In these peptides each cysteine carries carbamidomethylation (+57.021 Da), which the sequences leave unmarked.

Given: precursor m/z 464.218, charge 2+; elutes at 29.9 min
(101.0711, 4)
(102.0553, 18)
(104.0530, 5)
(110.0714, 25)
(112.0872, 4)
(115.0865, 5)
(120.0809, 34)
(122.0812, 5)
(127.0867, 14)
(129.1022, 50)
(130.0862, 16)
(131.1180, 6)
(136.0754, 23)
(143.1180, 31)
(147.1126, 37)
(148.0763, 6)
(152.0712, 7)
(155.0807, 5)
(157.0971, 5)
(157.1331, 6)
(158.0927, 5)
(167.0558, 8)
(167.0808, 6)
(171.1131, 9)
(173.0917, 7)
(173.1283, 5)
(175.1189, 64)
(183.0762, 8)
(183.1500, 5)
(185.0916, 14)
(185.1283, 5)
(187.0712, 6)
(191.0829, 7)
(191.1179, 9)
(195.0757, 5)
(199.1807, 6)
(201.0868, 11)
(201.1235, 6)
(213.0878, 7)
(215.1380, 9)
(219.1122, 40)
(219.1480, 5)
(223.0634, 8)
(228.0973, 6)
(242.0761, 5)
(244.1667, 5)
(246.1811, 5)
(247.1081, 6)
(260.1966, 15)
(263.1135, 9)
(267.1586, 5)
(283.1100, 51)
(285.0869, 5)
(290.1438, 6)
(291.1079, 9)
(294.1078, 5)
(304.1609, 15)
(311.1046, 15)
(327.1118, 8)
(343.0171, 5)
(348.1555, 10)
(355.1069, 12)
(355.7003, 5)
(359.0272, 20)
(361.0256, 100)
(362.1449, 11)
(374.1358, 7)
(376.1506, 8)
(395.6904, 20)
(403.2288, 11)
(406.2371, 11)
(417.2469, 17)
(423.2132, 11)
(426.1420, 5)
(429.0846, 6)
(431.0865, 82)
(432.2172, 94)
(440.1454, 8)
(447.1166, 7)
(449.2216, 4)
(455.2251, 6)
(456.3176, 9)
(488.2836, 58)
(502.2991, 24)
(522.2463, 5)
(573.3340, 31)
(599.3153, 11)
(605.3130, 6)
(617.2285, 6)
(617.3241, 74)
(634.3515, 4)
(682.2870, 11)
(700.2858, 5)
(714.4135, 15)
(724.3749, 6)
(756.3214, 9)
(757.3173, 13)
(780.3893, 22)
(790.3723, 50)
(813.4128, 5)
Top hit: M(+15.99)YEALER (0.99)
Mods: oxidation on M1 | Elemental formula: C39H62N10O14S | Share of listed intensity explained: 32% | Cleavages seen: 6 of 6 | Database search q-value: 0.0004 | Measured neutral mass: 926.421 Da | Residues the ladder does not order: none
Fragment annotation: {"y1 +R": 175.1189, "y2 +E": 304.1609, "y3 +L": 417.2469, "y4 +A": 488.2836, "y5 +E": 617.3241, "y6 +Y": 780.3893, "b2 +M(+15.99)Y": 311.1046, "b3 +E": 440.1454, "y1-NH3": 158.0927, "y5-H2O": 599.3153, "b2-CH4SO": 247.1081, "b3-CH4SO": 376.1506, "a2": 283.1100, "precursor-CH4SO²⁺": 432.2172, "Imm-E": 102.0553, "Imm-M": 104.0530, "Imm-R-NH3": 112.0872, "Imm-Y": 136.0754}

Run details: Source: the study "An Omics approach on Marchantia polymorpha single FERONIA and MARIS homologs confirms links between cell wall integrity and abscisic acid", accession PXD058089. The origin of the sample is Marchantia polymorpha. Sample conditions: run type: fraction series; material: thallus with rhizoids; pooled conditions: Tak-1, Tak-2, Mpfer-1, Mpmri-1; extract: strong cation exchange fractionation; fraction: SCX fraction 6. Enzymatic digestion was performed using trypsin. Fragmentation: HCD; instrument: Q Exactive Plus.